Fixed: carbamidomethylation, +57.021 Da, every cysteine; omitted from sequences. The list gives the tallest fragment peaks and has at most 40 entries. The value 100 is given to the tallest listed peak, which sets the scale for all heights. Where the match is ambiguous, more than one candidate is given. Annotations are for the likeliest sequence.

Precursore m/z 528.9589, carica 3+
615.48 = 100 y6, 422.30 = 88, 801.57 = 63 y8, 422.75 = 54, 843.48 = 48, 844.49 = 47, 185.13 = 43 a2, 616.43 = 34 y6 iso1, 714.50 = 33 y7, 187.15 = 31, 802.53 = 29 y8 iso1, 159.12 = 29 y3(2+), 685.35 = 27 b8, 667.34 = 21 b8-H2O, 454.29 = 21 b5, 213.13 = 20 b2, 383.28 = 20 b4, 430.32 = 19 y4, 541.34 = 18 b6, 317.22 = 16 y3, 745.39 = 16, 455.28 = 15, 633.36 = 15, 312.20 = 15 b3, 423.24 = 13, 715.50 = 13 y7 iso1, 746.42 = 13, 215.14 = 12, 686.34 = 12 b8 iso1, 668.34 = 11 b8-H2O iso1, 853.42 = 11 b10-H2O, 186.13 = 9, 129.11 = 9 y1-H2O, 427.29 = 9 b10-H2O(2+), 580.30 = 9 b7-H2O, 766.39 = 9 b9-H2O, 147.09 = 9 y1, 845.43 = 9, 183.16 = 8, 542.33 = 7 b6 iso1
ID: DPVAASGSVSVGQIGLK - secure, 99%
Modifications: none; Chemical formula: C68H117N19O24; Precursor mass error: +1.9 ppm; Backbone bonds with an ion: 12 of 16; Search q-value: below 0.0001; From protein: Uncharacterized protein (Nmar_1547, A9A4Y9); Protein's organism: Nitrosopumilus maritimus; Measured neutral mass: 1583.855 Da; Stretches of unproven order: D1-P2, G7-S8, G12-Q13, G15-L16

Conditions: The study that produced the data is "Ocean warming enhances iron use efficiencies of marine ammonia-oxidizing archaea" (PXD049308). The sample material stems from Nitrosopumilus maritimus SCM1. The sample: strain: SCM1; material: whole cells; medium: trace metal clean medium with 1 mM ammonia. Digested with trypsin. The spectra were recorded on Orbitrap Fusion. Fragment masses are of low resolution, good to about 0.5 m/z.